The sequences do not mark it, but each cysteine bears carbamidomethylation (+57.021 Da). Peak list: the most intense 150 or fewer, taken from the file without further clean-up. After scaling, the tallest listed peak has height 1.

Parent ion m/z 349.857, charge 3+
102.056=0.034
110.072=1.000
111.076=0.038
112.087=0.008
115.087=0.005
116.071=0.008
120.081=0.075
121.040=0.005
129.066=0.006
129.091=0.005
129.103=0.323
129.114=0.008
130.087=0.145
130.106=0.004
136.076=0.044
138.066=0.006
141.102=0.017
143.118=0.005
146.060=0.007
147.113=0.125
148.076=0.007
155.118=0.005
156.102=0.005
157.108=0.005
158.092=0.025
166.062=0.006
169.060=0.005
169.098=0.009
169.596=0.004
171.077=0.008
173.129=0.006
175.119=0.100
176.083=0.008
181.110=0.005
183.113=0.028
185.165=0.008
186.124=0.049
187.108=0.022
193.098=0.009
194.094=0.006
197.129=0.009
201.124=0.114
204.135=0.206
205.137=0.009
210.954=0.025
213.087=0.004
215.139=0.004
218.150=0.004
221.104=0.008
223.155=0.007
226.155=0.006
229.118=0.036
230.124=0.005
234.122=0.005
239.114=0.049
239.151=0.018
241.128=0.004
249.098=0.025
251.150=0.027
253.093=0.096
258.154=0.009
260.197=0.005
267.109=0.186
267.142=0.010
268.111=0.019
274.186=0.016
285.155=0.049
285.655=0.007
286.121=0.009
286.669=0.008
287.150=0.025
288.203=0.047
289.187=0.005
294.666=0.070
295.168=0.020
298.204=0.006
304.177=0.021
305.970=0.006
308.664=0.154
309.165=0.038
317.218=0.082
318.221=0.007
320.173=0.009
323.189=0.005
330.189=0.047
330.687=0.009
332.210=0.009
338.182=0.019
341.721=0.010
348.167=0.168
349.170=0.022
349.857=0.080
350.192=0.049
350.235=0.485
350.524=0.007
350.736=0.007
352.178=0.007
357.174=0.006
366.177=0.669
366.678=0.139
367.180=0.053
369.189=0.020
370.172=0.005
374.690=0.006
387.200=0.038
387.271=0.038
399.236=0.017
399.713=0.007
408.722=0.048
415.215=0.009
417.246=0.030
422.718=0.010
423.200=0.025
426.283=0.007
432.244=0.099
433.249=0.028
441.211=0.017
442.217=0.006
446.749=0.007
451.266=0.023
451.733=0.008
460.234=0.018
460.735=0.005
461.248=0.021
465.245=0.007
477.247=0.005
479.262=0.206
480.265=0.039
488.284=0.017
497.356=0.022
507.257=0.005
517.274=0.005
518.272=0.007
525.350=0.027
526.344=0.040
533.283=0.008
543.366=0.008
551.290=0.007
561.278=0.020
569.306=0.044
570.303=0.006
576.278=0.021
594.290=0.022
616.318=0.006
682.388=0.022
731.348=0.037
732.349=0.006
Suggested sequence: HEVLHDIGK
Conf.: secure
Not ruled out: none
Modifications: none | Molecular formula: C46H74N14O14 | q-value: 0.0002 | From protein: Transcriptional regulator, RpiR family (CD630_30870, Q184S4) | Taxon: Clostridioides difficile | Precursor neutral mass: 1046.549 Da | Order taken from the database: H1-E2
Marked peaks:
imm(E)	102.056
imm(H)	110.072
imm(H) isotope	111.076
y1-H2O+	129.103
y1-NH3+	130.087
y1-H2O+ isotope	130.106
y1+	147.113
y2-H2O+	186.124
y2-NH3+	187.108
int(EV-CO)	201.124
y2+	204.135
y2+ isotope	205.137
int(LH-CO)	223.155
int(EV)	229.118
int(EV) isotope	230.124
a2+	239.114
b2-H2O+	249.098
int(LH)	251.150
int(HD)	253.093
b2+	267.109
b2+ isotope	268.111
y5++	285.155
y5++ isotope	285.655
b5++	308.664
b5++ isotope	309.165
y3+	317.218
y3+ isotope	318.221
a3+	338.182
b3-H2O+	348.167
b3-H2O+ isotope	349.170
precursor+++	349.857
precursor+++ isotope	350.192
precursor+++ 2nd isotope	350.524
b6-H2O++	357.174
b3+	366.177
b3+ isotope	367.180
y4-NH3+	415.215
b7++	422.718
int(HDIG)	423.200
y4+	432.244
y4+ isotope	433.249
y8-H2O++	446.749
a4+	451.266
b4-H2O+	461.248
int(VLHD)	465.245
b4+	479.262
b4+ isotope	480.265
y5-H2O+	551.290
y5+	569.306
b5+	616.318
y6+	682.388
b6+	731.348
b6+ isotope	732.349

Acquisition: Sample: Clostridioides difficile 630. Sample details: strain: 630; material: spores; extract: total spore proteins, urea 8 M. Digestion of the proteins employed trypsin. How were the spectra acquired? On Q Exactive HF, using HCD.